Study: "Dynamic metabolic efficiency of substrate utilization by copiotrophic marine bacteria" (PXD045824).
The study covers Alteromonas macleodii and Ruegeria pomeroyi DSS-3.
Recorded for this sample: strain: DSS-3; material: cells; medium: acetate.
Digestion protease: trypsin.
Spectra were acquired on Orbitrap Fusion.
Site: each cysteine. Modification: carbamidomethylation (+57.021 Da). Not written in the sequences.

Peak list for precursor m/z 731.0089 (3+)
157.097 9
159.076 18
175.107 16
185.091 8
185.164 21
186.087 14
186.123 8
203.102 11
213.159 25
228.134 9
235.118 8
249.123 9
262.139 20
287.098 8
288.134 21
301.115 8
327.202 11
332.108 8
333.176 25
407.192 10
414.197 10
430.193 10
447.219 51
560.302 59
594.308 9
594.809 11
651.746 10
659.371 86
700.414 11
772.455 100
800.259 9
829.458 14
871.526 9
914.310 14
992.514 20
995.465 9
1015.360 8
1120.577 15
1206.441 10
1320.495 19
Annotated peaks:
m/z 262.139: y2
m/z 333.176: y3
m/z 447.219: y4
m/z 560.302: y5
m/z 659.371: y6
m/z 772.455: y7
m/z 871.526: y8
m/z 159.076: b2
m/z 407.192: b4
m/z 1320.495: b12
m/z 430.193: y4-NH3
m/z 288.134: b3-H2O
m/z 651.746: b12-H2O++
m/z 185.164: internal VI-CO
m/z 186.087: internal NA
m/z 213.159: internal VI
m/z 228.134: internal IN
m/z 235.118: internal PH
m/z 249.123: internal FT
m/z 287.098: internal GDN
m/z 301.115: internal NAD
m/z 327.202: internal NVI
m/z 414.197: internal INAD
Top hit: ASFTPHMDM[Oxidation]GDNVIVINADK
Confidence: 0.50
Other candidates: ASFTPHM[Oxidation]DMGDNVIVINADK (0.45)
Organism: Ruegeria pomeroyi | Neutral mass: 2190.005 Da